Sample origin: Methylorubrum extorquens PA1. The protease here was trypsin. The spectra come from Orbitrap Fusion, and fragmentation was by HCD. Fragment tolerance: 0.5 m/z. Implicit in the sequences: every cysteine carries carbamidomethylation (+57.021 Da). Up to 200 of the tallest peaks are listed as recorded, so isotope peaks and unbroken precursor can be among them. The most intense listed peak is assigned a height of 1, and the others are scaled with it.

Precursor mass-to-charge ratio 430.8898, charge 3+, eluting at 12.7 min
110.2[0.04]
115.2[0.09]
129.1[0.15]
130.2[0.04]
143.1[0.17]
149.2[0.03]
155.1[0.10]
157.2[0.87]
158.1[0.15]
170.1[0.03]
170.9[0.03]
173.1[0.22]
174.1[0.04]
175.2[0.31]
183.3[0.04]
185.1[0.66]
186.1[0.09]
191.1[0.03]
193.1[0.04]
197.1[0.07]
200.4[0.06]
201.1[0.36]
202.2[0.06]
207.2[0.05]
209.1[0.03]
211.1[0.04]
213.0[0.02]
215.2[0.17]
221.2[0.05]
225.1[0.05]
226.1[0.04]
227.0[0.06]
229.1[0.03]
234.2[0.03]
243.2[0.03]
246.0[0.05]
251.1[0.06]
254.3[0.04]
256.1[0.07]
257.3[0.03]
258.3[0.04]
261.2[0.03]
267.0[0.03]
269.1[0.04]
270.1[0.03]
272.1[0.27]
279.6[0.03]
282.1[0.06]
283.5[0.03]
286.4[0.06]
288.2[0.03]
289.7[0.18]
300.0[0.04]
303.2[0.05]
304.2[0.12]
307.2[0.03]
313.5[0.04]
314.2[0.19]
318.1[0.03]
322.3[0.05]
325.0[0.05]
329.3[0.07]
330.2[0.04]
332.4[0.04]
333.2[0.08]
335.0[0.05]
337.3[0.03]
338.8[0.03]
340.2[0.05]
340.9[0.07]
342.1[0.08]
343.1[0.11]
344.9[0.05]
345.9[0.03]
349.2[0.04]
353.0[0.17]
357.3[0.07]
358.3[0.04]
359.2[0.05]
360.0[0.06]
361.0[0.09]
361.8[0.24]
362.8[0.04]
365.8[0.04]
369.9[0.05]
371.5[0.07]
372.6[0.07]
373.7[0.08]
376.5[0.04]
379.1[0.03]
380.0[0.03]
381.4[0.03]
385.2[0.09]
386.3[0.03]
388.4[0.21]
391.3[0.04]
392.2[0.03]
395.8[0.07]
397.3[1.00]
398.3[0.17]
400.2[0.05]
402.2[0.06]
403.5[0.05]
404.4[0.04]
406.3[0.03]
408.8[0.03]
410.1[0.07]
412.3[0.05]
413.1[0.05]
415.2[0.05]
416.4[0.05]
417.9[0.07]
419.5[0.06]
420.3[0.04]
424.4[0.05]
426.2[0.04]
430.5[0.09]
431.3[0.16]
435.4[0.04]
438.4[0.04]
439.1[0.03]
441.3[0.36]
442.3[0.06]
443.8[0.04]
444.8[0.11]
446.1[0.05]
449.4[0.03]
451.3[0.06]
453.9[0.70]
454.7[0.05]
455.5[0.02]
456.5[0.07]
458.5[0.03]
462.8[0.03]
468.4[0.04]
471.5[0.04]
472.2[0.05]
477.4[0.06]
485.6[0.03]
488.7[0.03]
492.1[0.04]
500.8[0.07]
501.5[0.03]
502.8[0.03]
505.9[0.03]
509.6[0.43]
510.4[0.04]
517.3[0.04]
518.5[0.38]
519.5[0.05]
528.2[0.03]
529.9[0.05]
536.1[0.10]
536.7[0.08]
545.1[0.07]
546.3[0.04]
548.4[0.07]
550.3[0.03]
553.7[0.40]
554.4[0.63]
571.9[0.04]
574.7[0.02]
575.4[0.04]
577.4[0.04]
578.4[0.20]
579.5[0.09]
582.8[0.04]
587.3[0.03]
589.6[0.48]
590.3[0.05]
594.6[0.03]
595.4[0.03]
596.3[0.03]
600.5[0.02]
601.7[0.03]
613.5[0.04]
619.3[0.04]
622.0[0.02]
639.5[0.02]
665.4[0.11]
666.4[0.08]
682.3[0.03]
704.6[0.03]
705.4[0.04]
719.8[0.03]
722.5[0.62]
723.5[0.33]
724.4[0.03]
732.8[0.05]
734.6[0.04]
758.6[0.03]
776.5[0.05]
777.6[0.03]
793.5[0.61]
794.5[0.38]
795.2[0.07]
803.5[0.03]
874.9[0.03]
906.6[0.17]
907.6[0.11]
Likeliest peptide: LAAEIAGSHHER (confidence 99%)
PTMs: none | Formula: C54H87N19O18 | Precursor mass error: -0.1 ppm | Bonds covered: 11 of 11 | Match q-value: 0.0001 | Measured neutral mass: 1289.648 Da | Residues the ladder does not order: none
Fragment ions: 397.3 (y7(2+)), 157.2 (a2 or y1-H2O), 453.9 (y8(2+)), 185.1 (b2), 722.5 (y6), 793.5 (y7), 589.6 (y11(2+)), 553.7 (y10(2+)), 518.5 (y9(2+)), 794.5 (y7+i), 441.3 (y3), 723.5 (y6+i), 175.2 (y1), 361.8 (y6(2+)), 388.4 (y7-H2O(2+)), 578.4 (y4), 314.2 (b7(2+)), 289.7 (y4(2+)), 906.6 (y8), 304.2 (y2), 665.4 (y5), 444.8 (y8-H2O(2+)), 907.6 (y8+i), 385.2 (b4), 579.5 (y4+i), 442.3 (y3+i), 110.2 (immonium H), 386.3 (b4+i)